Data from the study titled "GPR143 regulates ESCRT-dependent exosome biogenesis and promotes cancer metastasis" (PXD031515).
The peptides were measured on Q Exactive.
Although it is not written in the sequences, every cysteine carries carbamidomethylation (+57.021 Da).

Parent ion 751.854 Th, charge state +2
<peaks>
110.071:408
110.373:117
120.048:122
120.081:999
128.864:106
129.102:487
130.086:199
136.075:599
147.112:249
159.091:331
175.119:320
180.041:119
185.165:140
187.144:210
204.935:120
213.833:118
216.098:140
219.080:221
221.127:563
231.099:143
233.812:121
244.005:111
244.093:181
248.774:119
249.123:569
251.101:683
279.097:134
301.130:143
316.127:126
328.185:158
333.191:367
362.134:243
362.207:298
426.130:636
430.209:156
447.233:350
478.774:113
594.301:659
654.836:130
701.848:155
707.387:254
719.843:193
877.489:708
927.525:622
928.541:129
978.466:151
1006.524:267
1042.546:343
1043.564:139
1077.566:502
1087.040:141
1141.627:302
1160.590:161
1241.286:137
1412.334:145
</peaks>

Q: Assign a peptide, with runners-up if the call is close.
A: DYM(ox)AEGLIFNWK
Estimated confidence: 99%

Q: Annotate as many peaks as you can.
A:
imm. F	120.081
y1-H2O+	129.102
y1-NH3+	130.086
imm. Y	136.075
y1+	147.112
imm. W	159.091
internal M(ox)A	219.080
a2+	251.101
b2+	279.097
internal NW	301.130
y2+	333.191
b3-CH4SO+	362.134
b3+	426.130
y3-NH3+	430.209
y3+	447.233
y4+	594.301
y5+	707.387
prec-CH4SO++	719.843
y7+	877.489
y8+	1006.524
y9+	1077.566
y10-CH4SO+	1160.590

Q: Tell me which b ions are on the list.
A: b2 and b3.

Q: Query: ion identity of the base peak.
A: The annotation at m/z 120.081 is imm. F, which stands for the immonium ion of phenylalanine.

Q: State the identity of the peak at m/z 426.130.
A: For m/z 426.130, the assignment is b3+: the first 3 residues (DYM), charge 1+.

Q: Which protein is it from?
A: Phosphatidylinositol-3,5-bisphosphate 3-phosphatase MTMR14 (MTMR14, Q8NCE2), residues 262 to 273.